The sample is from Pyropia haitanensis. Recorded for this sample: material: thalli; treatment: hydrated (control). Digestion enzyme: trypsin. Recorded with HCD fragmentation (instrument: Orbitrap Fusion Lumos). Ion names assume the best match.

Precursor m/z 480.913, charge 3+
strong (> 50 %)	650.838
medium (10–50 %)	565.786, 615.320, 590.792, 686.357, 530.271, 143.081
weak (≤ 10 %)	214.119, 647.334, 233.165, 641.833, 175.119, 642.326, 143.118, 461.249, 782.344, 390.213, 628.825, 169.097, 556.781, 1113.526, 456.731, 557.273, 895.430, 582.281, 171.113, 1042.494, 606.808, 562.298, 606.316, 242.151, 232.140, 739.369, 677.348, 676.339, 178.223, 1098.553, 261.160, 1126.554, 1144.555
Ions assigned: no assignments
Top hit: no peptide assigned
Observed mass: 1439.717 Da